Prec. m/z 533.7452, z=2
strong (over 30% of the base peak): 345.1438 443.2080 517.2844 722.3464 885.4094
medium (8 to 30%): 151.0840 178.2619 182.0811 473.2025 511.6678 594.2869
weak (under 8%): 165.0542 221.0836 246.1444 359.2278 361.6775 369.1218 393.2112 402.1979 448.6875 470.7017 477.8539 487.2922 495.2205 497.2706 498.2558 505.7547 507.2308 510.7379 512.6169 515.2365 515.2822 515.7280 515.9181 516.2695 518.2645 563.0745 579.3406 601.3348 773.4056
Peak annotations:
ion	m/z
y1 +Y	182.0811
y2 +Y	345.1438
y3 +Q	473.2025
b4	495.2205
b5 +V	594.2869
b6 +Q	722.3464
b6++	361.6775
b7 +Y	885.4094
b7++	443.2080
Possible sequences: {"HEVEVQYY": "99%"}
Mods: none
Elemental formula: C49H67N11O16
Theoretical neutral mass: 1065.4767 Da
Error: -0.8 ppm
Matched intensity: 65%
Bonds covered: 4 of 7
Observed mass: 1065.476 Da
Residues the ladder does not order: H1-E4

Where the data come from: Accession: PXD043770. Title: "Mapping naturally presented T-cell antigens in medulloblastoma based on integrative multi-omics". The sample under study is from Homo sapiens. Conditions of this sample: material: brain tumor tissue; clinical group: medulloblastoma; extract: HLA class I immunoprecipitation (W6/32). Measurement was carried out with no protease digestion. Spectra were acquired by CID fragmentation; the instrument was Orbitrap Fusion Lumos.